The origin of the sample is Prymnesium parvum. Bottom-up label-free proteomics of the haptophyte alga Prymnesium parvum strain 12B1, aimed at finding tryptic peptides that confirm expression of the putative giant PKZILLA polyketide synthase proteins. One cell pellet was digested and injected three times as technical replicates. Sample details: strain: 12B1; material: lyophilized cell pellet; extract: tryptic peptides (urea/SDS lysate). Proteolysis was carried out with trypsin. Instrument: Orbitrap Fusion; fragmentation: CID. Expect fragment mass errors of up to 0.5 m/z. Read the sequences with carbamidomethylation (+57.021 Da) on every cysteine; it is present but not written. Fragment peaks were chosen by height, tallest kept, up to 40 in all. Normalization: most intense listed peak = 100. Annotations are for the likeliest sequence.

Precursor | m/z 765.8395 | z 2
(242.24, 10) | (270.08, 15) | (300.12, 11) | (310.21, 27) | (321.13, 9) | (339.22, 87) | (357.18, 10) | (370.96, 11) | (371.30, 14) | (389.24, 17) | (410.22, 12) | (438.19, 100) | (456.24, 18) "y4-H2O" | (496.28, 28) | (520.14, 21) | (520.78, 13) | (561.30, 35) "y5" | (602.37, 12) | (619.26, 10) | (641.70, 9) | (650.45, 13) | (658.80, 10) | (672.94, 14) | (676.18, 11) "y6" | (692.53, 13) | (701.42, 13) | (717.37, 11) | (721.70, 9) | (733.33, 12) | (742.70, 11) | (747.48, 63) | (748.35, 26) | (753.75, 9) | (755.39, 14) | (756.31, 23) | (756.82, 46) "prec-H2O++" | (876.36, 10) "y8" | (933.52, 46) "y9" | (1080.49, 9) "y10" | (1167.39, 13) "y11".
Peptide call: YAESFGLSDSNGQR
Probability correct: 90%
Other contenders: none
Mods: none
Calculated mass: 1529.6746 Da
Precursor error: -6.7 ppm
Intensity explained: 22%
Backbone bonds with an ion: 6 of 13
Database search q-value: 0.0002
Organism: Prymnesium parvum
Residues the ladder does not order: Y1-E3, L7-S8, S10-R14